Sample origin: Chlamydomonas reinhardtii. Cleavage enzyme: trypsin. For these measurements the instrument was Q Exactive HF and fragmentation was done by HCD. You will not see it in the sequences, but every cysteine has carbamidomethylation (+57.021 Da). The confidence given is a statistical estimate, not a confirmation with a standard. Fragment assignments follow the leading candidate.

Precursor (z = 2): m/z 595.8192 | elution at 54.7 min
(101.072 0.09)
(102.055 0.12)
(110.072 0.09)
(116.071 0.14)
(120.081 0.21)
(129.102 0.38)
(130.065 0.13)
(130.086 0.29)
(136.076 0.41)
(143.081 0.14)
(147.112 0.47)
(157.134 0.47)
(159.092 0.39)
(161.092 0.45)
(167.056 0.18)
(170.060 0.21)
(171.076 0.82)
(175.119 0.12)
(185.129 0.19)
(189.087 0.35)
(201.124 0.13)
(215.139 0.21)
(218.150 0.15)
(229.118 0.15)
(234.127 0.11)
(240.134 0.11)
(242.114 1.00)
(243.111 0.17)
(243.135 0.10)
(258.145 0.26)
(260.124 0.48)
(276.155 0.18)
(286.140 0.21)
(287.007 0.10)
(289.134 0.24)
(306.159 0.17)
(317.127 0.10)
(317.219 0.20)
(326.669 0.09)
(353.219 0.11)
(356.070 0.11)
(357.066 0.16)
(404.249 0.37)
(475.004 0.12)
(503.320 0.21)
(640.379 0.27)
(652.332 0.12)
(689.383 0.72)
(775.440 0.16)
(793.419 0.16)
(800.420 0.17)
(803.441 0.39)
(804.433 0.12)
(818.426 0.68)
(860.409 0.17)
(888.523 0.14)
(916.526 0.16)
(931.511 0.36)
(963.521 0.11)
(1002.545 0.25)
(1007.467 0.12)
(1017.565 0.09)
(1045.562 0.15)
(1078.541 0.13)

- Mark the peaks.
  {"y1 +K": 147.112, "y3 +GL": 317.219, "y4 +S": 404.249, "y5 +V": 503.320, "y7 +GE": 689.383, "y8 +E": 818.426, "y9 +L": 931.511, "y10 +A": 1002.545, "b2 +TS": 189.087, "b3 +A": 260.124, "y1-H2O": 129.102, "y1-NH3": 130.086, "y8-H2O": 800.420, "b2-H2O": 171.076, "b3-H2O": 242.114, "a2": 161.092, "internal AL-CO": 157.134, "internal AL": 185.129, "internal EV-CO": 201.124, "internal LE-CO": 215.139, "internal EV": 229.118, "internal SGL-H2O": 240.134, "internal LE": 243.135, "internal SGL": 258.145, "internal GEV": 286.140, "Imm-E": 102.055}

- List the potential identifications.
  TSALEGEVSGLK 99%

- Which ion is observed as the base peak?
  The annotation at m/z 242.114 is b3-H2O, which stands for the first 3 residues (TSA), charge 1+ after loss of water.

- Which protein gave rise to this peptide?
  Intraflagellar transport protein 81 (IFT81, Q68RJ5), residues 544 to 555.

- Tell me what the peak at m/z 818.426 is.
  m/z 818.426 is assigned as y8, that is, the last 8 residues (EGEVSGLK), charge 1+.